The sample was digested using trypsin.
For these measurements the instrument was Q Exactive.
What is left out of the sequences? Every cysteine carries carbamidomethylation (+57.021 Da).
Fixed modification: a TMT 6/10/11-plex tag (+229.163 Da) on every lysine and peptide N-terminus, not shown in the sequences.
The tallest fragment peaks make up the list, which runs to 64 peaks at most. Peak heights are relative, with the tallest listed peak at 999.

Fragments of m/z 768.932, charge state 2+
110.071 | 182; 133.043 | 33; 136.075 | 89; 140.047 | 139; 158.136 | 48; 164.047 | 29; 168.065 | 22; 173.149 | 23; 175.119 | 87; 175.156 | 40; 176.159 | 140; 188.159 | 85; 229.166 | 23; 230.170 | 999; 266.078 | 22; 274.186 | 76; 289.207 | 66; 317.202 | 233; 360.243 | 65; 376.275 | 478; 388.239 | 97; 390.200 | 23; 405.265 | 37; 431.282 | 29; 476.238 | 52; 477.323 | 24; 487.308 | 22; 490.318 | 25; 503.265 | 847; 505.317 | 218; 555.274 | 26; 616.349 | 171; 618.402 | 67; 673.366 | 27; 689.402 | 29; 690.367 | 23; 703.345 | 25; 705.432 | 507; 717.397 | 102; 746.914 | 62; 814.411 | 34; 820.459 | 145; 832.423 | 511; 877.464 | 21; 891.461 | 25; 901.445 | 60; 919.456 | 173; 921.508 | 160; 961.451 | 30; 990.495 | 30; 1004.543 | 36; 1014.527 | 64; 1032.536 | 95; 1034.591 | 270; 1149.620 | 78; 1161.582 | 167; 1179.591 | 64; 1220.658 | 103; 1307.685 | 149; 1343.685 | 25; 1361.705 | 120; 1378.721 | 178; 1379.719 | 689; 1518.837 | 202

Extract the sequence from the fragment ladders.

The precursor has m/z 768.932 and charge 2+, which gives a neutral mass of 1535.849 Da.

y ladder from the C-terminus, baseline water + proton = 19.018:
y1 376.275: +357.257 = K(+229.16)
y2 505.317: +129.042 = E
y3 618.402: +113.085 = L/I
y4 705.432: +87.030 = S
y5 820.459: +115.027 = D
y6 921.508: +101.049 = T
y7 1034.591: +113.083 = L/I
y8 1149.620: +115.029 = D
y9 1220.658: +71.038 = A
Subtracting the last y ion from MH+: 316.20 = S with the terminal +229.16

The b series goes from the N-terminus, and its starting value is a proton (1.007):
b1 317.202: +316.195 = S with the terminal +229.16
b2 388.239: +71.037 = A
b3 503.265: +115.026 = D
b4 616.349: +113.084 = L/I
b5 717.397: +101.048 = T
b6 832.423: +115.026 = D
b7 919.456: +87.033 = S
b8 1032.536: +113.080 = L/I
b9 1161.582: +129.046 = E
Final b -> MH+ less water: 357.26 = K(+229.16)

Record: peptide SADLTDSIEK, matched; mass 1535.845 Da, calculated. Note that the steps do not separate L from I.

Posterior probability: 99%
Annotated peaks: y1 (376.28), y2 (505.32), y3 (618.40), y4 (705.43), y5 (820.46), y6 (921.51), y7 (1034.59), y8 (1149.62), y9 (1220.66), b1 (317.20), b2 (388.24), b3 (503.27), b4 (616.35), b5 (717.40), b6 (832.42), b7 (919.46), b8 (1032.54), b9 (1161.58), y2-H2O (487.31), b6-H2O (814.41), b7-H2O (901.45), b8-H2O (1014.53), a1 (289.21), a2 (360.24), a5 (689.40), a7 (891.46), a8 (1004.54), cleaved tag (230.17)